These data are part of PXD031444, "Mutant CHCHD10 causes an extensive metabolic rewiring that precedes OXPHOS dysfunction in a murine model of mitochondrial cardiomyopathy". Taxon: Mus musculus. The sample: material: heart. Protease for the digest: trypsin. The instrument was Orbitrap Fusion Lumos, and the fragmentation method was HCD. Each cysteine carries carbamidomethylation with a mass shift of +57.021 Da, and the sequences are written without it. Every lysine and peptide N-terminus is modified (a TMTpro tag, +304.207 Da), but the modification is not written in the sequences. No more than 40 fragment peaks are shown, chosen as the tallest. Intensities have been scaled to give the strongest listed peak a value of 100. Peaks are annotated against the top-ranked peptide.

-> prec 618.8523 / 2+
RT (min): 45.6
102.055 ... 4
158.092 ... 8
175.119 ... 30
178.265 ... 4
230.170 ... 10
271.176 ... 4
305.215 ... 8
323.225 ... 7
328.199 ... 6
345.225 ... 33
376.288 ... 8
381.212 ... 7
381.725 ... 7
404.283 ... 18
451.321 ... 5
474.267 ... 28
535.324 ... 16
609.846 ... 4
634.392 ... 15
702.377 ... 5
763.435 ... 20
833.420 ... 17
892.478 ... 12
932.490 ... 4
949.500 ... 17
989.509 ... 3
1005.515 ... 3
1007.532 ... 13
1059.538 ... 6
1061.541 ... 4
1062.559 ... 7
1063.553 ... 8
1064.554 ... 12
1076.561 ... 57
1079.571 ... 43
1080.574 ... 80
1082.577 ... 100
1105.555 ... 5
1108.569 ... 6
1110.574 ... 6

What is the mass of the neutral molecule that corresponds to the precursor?
1235.690 Da = 2 × (m/z − 1.00728).

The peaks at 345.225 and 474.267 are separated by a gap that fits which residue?
It works out to 129.042, which fits glutamate (E) (residue mass 129.043).

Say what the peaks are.
y1 175.119, y3 345.225, y4 474.267, y6 702.377, y7 833.420, b1 404.283, b2 535.324, b3 634.392, b4 763.435, b5 892.478, b6 949.500, y1-NH3 158.092, y2-NH3 271.176, y3-NH3 328.199, a1 376.288, precursor-H2O²⁺ 609.846, imm. E 102.055, intact tag 305.215

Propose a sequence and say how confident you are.
VMVEEGLR 0.99

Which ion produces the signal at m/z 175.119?
The peak at m/z 175.119 belongs to y1, i.e. the last residue (R), charge 1+.

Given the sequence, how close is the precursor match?
That is an error of +2.6 ppm, since the calculated m/z is 618.8507.